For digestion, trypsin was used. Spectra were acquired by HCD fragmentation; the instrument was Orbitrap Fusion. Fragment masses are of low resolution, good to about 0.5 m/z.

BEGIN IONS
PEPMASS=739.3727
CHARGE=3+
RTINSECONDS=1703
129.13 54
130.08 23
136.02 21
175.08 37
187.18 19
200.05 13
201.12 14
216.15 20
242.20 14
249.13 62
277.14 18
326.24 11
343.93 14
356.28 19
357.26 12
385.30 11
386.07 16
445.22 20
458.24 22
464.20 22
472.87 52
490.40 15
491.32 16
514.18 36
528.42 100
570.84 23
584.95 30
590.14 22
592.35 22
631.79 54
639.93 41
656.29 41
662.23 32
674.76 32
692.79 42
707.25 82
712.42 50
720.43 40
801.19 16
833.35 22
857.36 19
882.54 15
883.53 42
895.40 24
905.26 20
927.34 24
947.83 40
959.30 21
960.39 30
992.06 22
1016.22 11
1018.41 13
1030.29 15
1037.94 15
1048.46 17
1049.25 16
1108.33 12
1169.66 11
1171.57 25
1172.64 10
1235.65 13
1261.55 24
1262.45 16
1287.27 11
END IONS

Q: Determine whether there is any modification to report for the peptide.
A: Yes, cyclisation to pyroglutamate on the N-terminus and oxidation on M15.

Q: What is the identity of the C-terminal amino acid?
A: R, that is, arginine.

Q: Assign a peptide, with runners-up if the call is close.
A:
1. [Gln->pyro-Glu]-QTIAHQHQQLTNLQM[Oxidation]AAQR, probability 99%

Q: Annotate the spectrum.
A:
175.08 y1
326.24 b3
445.22 y4
464.20 b8++
528.42 b9++
584.95 b10++
592.35 y5
662.23 b6
692.79 b12++
720.43 y6
833.35 y7
927.34 b8
1048.46 y9

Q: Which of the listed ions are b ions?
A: b3, b6, b8, b9, b10 and b12.

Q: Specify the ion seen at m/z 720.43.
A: Peak at m/z 720.43, assigned y6: the last 6 residues (QMAAQR), charge 1+.

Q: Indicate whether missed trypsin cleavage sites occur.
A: Missed sites: 0.

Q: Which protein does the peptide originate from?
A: RRM domain-containing protein (XELAEV_18032548mg, A0A974CQ70), residues 87 to 105.